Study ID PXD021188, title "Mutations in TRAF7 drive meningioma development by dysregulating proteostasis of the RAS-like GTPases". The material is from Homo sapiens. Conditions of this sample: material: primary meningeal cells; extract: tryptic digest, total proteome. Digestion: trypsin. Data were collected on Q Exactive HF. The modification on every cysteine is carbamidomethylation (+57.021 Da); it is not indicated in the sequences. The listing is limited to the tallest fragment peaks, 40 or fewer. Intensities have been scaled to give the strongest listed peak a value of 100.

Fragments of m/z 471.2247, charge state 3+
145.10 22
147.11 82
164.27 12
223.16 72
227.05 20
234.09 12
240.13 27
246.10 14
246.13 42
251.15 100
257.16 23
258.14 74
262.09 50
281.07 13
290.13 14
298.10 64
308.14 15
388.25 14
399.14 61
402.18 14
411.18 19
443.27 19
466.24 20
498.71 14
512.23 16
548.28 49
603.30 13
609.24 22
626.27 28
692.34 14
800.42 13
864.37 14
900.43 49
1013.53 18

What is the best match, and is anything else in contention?
TCHLTNHCIQK [99%]

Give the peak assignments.
m/z 147.11: y1
m/z 223.16: internal HL-CO
m/z 234.09: a2
m/z 251.15: internal HL
m/z 257.16: y2-H2O
m/z 258.14: y2-NH3
m/z 262.09: b2
m/z 298.10: internal CH
m/z 388.25: y3
m/z 399.14: b3
m/z 402.18: internal CIQ
m/z 411.18: internal CHL
m/z 466.24: internal HLTN
m/z 512.23: b4
m/z 548.28: y4
m/z 864.37: b7
m/z 900.43: y7
m/z 1013.53: y8

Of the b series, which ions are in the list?
b2, b3, b4 and b7.

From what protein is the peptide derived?
Tubulin--tyrosine ligase (TTL, Q8NG68), residues 237 to 247.